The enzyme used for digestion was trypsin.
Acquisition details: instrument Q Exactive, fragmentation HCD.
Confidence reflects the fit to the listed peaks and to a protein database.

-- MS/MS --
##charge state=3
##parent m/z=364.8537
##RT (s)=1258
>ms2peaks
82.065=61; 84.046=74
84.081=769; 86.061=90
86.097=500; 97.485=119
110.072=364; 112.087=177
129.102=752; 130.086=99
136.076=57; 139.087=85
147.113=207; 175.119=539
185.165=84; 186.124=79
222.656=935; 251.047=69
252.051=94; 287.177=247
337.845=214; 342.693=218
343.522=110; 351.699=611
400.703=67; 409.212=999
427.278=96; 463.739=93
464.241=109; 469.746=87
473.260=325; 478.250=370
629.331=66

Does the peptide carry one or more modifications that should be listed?
Yes. Reportable: oxidation on M1.

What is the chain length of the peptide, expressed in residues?
It contains 8 residues.

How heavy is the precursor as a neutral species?
In daltons, 1091.539, from (m/z − 1.00728) × 3.

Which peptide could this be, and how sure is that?
* M[Oxidation]KDEELRR 0.99

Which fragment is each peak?
175.119	y1
222.656	y3++
287.177	y4++
351.699	y5++
409.212	y6++
473.260	y7++
427.278	y3-NH3
342.693	y5-H2O++
400.703	y6-NH3++
343.522	prec-CH4SO+++
84.046	imm. E-H2O
84.081	imm. K-NH3
86.097	imm. L/I
112.087	imm. R-NH3

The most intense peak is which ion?
The peak at m/z 409.212 is y6++: the last 6 residues (DEELRR), charge 2+.

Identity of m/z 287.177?
The ion y4++ accounts for m/z 287.177: the last 4 residues (ELRR), charge 2+.